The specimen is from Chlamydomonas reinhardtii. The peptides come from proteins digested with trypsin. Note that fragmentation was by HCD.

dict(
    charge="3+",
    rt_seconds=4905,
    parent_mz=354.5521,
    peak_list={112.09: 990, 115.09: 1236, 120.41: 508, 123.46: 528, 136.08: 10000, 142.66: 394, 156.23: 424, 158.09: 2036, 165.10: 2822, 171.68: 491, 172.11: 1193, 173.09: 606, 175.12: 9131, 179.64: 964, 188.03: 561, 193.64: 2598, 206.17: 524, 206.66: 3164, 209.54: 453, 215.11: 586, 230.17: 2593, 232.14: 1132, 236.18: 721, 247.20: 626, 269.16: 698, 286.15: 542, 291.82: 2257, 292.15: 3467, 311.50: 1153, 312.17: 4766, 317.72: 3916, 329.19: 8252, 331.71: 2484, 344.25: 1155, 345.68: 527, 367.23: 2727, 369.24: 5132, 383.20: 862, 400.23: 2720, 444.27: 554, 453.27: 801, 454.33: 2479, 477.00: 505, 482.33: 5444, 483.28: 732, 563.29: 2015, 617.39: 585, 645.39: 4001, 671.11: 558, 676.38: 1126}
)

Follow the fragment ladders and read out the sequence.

Precursor m/z = 354.5521, charge = 3+, neutral mass = 1060.634 Da.

Start at 19.018 (water plus a proton) and follow the y series from the C-terminus:
y1 175.12: +156.10 = R
y2 232.14: +57.02 = G
y3 329.19: +97.05 = P
y4 400.23: +71.04 = A
y5 563.29: +163.06 = Y
y6 676.38: +113.09 = L/I
From the last y ion to the intact peptide (MH+): 385.26 = R with the terminal +229.16

[+229.1629]-RLYAPGR matches; calculated mass 1060.634 Da. The steps do not tell L from I, so the letters chosen there are not shown by the ladders.

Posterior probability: 99%
Explained peaks:
112.09 → imm(R-NH3)
136.08 → imm(Y)
158.09 → y1-NH3
165.10 → y3++
175.12 → y1
193.64 → b1++
215.11 → y2-NH3
230.17 → intact tag
232.14 → y2
312.17 → y3-NH3
329.19 → y3
331.71 → b3++
367.23 → b4++
383.20 → y4-NH3
400.23 → y4
444.27 → b6++
482.33 → b2-NH3
563.29 → y5
645.39 → b3-NH3
676.38 → y6